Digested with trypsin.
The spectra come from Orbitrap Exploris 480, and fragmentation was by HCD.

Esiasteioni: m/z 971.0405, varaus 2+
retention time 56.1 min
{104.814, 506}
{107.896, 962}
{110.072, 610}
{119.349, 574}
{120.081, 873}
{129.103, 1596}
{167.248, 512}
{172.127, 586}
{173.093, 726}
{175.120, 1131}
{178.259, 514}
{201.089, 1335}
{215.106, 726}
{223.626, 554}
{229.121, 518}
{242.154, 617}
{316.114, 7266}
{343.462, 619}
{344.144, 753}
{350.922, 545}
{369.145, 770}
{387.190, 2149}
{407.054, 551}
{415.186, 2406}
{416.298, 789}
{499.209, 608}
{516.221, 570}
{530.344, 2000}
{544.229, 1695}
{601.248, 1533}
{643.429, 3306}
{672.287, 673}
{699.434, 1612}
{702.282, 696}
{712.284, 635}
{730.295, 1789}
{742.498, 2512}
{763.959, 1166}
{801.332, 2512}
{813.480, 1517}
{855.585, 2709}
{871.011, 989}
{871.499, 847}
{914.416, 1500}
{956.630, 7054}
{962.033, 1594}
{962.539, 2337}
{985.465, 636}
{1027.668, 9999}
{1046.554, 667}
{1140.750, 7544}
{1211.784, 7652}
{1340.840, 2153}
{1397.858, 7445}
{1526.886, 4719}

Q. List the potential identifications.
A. AEDVEGEALATLVLNKLR
How sure: 99%
Alternative assignments: none in contention

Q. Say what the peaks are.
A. {"173.093": "a2", "175.120": "y1", "201.089": "b2", "215.106": "int. DV", "229.121": "int. VE", "316.114": "b3", "387.190": "a4", "415.186": "b4", "416.298": "y3", "530.344": "y4", "544.229": "b5", "601.248": "b6", "643.429": "y5", "699.434": "y13²⁺", "712.284": "b7-H2O", "730.295": "b7", "742.498": "y6", "763.959": "y14²⁺", "801.332": "b8", "813.480": "y15²⁺", "855.585": "y7", "871.011": "y16²⁺", "914.416": "b9", "956.630": "y8", "962.033": "precursor-H2O²⁺", "962.539": "precursor-NH3²⁺", "985.465": "b10", "1027.668": "y9", "1140.750": "y10", "1211.784": "y11", "1340.840": "y12", "1397.858": "y13", "1526.886": "y14"}